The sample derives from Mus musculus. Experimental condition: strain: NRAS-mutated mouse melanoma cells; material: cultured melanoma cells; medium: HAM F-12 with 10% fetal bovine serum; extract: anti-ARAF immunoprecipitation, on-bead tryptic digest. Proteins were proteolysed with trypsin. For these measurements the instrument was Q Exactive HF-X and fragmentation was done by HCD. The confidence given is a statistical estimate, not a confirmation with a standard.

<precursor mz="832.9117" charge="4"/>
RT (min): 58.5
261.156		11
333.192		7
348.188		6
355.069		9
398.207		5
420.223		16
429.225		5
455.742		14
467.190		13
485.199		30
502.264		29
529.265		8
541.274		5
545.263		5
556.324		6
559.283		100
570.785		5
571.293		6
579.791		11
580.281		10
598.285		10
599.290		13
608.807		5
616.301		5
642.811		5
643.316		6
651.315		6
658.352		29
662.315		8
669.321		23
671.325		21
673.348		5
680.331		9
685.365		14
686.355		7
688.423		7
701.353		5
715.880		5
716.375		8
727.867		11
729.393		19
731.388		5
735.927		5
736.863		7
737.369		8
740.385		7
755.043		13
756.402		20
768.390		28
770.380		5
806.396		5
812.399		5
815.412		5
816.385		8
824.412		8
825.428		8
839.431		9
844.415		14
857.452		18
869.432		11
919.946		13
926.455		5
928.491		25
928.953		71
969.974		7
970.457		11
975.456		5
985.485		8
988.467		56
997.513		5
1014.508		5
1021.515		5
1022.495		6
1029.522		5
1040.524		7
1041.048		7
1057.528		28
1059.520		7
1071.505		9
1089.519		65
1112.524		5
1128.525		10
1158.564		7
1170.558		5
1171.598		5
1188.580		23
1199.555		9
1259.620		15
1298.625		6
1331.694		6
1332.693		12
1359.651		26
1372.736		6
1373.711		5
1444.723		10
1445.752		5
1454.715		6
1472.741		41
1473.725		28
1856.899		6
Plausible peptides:
1. GRVTAAEATAETGSGLPGAGSDLAVTGSDAVGPGSGGK, 99%
Modifications: none
Formula: C136H226N42O55
Intensity explained: 69%
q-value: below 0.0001
Organism: Mus musculus
Order taken from the database: G1-A6, G13-G15, P17-A19, G20-L23, G27-S28, P33-G34, G36-K38
Peak labels: 261.156 = y3, 348.188 = y4, 420.223 = b9-H2O(2+), 429.225 = b9(2+), 455.742 = b10-H2O(2+), 485.199 = int. PGAGSD, 502.264 = y6, 529.265 = b11(2+), 541.274 = y7-H2O, 545.263 = y13(2+), 556.324 = b6, 559.283 = y7, 570.785 = b12-H2O(2+), 579.791 = b12(2+), 599.290 = b13-H2O(2+), 642.811 = b14-H2O(2+), 643.316 = b14-NH3(2+), 658.352 = y8, 671.325 = b15-H2O(2+), 680.331 = b15(2+), 685.365 = b7, 727.867 = b16-H2O(2+), 729.393 = y9, 736.863 = b16(2+), 737.369 = b16(2+) isotope, 756.402 = b8, 816.385 = y19(2+), 839.431 = b9-H2O, 844.415 = y10, 857.452 = b9, 869.432 = b20-NH3(2+), 919.946 = y22-H2O(2+), 928.491 = b10, 928.953 = y22(2+), 969.974 = b22-H2O(2+), 970.457 = y12-H2O, 985.485 = y23(2+), 988.467 = y12, 1057.528 = b11, 1071.505 = y13-H2O, 1089.519 = y13, 1158.564 = b12, 1170.558 = y14-H2O, 1188.580 = y14, 1259.620 = y15, 1359.651 = b15, 1454.715 = b16-H2O, 1472.741 = b16, 1856.899 = y22